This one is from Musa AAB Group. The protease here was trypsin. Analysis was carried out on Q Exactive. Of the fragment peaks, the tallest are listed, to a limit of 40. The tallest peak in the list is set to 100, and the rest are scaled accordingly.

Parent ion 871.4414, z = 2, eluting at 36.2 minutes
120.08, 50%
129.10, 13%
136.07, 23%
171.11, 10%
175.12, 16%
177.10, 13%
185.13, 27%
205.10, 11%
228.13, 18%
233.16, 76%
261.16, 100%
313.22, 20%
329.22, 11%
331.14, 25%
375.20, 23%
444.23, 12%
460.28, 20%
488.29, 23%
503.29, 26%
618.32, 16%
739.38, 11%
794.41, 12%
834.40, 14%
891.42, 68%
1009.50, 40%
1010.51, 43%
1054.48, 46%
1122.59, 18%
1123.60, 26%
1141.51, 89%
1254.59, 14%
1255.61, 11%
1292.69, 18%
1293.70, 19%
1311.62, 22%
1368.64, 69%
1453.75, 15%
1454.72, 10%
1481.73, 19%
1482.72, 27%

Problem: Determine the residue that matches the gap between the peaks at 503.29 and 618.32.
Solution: The separation is 115.03, consistent with aspartate (D) at residue mass 115.03.

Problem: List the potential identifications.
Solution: IFIGGLSYGTDDQSLR
How sure: 0.99

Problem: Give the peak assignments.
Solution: [(120.08, "immonium F"), (136.07, "immonium Y"), (175.12, "y1"), (228.13, "int. IGG"), (233.16, "a2"), (261.16, "b2"), (375.20, "int. FIGG"), (488.29, "b5"), (503.29, "y4"), (618.32, "y5"), (834.40, "y7"), (891.42, "y8"), (1054.48, "y9"), (1141.51, "y10"), (1254.59, "y11"), (1311.62, "y12"), (1368.64, "y13"), (1481.73, "y14")]

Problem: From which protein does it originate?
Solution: RRM domain-containing protein (A0A804IIH4, Musa acuminata), residues 33 to 48; number of other genes with the same peptide: 2.

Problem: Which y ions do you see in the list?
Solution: y1, y4, y5, y7, y8, y9, y10, y11, y12, y13 and y14.

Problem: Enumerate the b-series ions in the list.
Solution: b2 and b5.